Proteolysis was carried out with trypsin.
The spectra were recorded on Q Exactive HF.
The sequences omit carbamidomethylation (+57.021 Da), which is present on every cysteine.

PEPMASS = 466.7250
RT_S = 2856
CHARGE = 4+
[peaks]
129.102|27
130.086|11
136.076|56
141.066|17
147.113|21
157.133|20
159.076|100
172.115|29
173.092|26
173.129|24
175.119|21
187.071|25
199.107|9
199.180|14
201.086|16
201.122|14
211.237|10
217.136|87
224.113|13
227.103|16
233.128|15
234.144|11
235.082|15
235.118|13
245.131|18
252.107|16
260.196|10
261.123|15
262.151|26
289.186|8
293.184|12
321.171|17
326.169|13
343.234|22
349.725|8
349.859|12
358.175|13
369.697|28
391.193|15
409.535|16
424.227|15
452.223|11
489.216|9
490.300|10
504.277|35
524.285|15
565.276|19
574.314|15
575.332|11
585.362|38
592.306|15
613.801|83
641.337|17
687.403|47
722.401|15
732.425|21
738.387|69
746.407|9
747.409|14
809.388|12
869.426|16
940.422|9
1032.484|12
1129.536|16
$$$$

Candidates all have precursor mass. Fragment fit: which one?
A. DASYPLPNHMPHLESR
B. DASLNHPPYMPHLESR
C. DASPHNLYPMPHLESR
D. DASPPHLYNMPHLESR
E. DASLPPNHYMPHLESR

B
The matched b and y ions number 10 for A, 15 for B, 12 for C, 10 for D and 11 for E.

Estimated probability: 0.99
Matched peaks: Y immonium (136.076) | a2 (159.076) | internal-SL-CO (173.129) | y1 (175.119) | b2 (187.071) | internal-SL (201.122) | internal-NH-CO (224.113) | internal-PY-CO (233.128) | internal-HP (235.118) | internal-NH (252.107) | internal-PY (261.123) | y2 (262.151) | y5++ (321.171) | internal-PPY (358.175) | y6++ (369.697) | y3 (391.193) | y10+++ (409.535) | internal-SLNH (452.223) | internal-PPYM (489.216) | y4 (504.277) | y9++ (565.276) | y10++ (613.801) | y5 (641.337) | y6 (738.387) | y7 (869.426) | y8 (1032.484) | y9 (1129.536)